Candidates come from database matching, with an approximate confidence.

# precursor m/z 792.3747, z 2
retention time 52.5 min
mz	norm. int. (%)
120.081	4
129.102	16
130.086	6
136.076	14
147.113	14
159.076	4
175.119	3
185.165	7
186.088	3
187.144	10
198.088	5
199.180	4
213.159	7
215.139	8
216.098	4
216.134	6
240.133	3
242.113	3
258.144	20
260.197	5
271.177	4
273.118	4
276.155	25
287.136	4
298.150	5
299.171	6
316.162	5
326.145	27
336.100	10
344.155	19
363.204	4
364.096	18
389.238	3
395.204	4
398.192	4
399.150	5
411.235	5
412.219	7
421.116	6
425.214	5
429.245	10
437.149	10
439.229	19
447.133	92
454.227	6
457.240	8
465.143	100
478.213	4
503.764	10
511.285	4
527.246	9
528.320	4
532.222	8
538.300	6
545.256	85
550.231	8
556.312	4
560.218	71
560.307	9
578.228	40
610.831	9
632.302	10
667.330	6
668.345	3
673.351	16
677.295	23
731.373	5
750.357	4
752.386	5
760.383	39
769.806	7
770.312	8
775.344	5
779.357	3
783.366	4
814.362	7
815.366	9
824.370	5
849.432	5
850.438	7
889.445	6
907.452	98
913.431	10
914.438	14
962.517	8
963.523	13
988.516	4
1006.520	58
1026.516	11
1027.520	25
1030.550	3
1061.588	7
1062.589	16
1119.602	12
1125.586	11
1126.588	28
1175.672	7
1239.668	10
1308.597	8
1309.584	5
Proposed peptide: C[+39.9949]GYTLVFSKPGDEK
Confidence: leaning
Measured neutral mass: 1582.735 Da
Fragment assignments: imm F 120.081; y1-H2O 129.102; y1-NH3 130.086; imm Y 136.076; y1 147.113; internal LV-CO 185.165; internal TL-CO 187.144; internal LV 213.159; internal TL 215.139; internal SK 216.134; y2-H2O 258.144; y2 276.155; a3 336.100; internal FSK 363.204; b3 364.096; internal PGDE 399.150; a4 437.149; b4-H2O 447.133; y8^2+ 454.227; b4 465.143; y9^2+ 503.764; y5-H2O 527.246; y5 545.256; a5 550.231; b5-H2O 560.218; y10^2+ 560.307; b5 578.228; y11^2+ 610.831; y6 673.351; b6 677.295; y7 760.383; prec-H2O^2+ 783.366; b7 824.370; y8-H2O 889.445; y8 907.452; y9-H2O 988.516; y9 1006.520; y10 1119.602; b12 1308.597

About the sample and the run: Origin (species): Psylliodes chrysocephalus. Conditions of this sample: material: whole body, adult females (pool of 4). For digestion, trypsin was used. The peptide ions were fragmented by HCD; the mass spectrometer was Q Exactive.